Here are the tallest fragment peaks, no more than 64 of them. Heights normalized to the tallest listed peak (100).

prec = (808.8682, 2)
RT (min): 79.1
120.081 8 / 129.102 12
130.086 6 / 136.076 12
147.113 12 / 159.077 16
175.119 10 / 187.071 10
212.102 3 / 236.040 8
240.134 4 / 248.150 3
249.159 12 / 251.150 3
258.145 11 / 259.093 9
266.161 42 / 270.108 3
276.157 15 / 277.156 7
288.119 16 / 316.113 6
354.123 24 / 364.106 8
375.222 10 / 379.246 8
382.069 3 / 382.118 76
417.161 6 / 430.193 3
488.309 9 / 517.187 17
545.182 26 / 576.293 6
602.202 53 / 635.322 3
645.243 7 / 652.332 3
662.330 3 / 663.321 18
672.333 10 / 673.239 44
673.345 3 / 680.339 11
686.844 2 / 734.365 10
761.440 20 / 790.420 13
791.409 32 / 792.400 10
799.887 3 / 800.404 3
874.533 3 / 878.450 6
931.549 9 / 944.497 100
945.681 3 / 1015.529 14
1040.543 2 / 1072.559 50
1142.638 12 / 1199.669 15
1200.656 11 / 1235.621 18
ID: C[+39.9949]THYGAPLASGALC[+57.0215]R (medium, 75%)
Neutral mass: 1615.722 Da
Ion assignments: {"175.119": "y1 +R", "576.293": "y5", "663.321": "y6 +S", "734.365": "y7 +A", "944.497": "y9 +PL", "1015.529": "y10 +A", "1072.559": "y11 +G", "1235.621": "y12 +Y", "686.844": "y13^2 +H", "382.118": "b3 +C[+39.9949]TH", "545.182": "b4 +Y", "602.202": "b5 +G", "673.239": "b6 +A", "364.106": "b3-H2O", "354.123": "a3", "517.187": "a4", "645.243": "a6", "159.077": "int AS", "136.076": "immonium Y"}

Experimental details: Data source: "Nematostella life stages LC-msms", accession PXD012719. The sample analysed here came from Nematostella vectensis. Enzymatic digestion was performed using trypsin. The spectra come from Q Exactive, and fragmentation was by HCD.